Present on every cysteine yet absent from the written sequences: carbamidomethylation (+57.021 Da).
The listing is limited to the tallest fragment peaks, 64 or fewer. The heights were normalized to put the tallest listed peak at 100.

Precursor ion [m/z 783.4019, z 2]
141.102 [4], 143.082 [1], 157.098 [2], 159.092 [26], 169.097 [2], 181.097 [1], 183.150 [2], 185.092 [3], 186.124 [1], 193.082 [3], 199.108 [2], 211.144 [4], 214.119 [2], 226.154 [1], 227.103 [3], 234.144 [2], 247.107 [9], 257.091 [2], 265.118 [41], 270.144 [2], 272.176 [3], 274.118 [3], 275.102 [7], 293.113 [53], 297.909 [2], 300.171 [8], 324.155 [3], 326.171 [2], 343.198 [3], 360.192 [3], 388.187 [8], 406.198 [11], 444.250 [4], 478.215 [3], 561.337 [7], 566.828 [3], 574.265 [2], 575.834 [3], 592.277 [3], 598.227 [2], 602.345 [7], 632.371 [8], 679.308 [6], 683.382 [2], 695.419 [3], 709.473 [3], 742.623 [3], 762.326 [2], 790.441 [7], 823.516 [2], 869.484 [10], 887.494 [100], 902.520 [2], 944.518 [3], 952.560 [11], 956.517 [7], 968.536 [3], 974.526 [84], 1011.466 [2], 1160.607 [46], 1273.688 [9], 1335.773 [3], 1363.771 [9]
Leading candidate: EYLWSPSAARLVSS
Conf.: 99%
Modified residues: none; Theoretical neutral mass: 1564.7886 Da; Error: +0.4 ppm; Source protein: Neuropilin-2 (Nrp2, O35375); Observed mass: 1564.789 Da
Annotated peaks: 193.082 (y(2)), 561.337 (y(5)), 632.371 (y(6)), 790.441 (y(8)), 887.494 (y(9)), 444.250 (y(9)^2), 974.526 (y(10)), 1160.607 (y(11)), 1273.688 (y(12)), 293.113 (b(2)), 406.198 (b(3)), 592.277 (b(4)), 679.308 (b(5)), 869.484 (y(9)-H2O), 956.517 (y(10)-H2O), 275.102 (b(2)-H2O), 388.187 (b(3)-H2O), 574.265 (b(4)-H2O), 265.118 (a(2)), 143.082 (int AA), 157.098 (int SP-CO), 185.092 (int SP), 272.176 (int LW-CO), 274.118 (int WS), 300.171 (int LW), 159.092 (immonium W)

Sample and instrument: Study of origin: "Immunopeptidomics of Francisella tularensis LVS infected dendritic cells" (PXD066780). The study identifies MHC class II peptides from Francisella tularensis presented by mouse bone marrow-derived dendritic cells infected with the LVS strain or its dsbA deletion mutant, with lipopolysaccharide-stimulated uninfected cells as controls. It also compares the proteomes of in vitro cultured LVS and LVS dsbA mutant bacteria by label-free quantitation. Data were acquired on peptides that had not been treated with a protease. Acquisition was done on Q Exactive.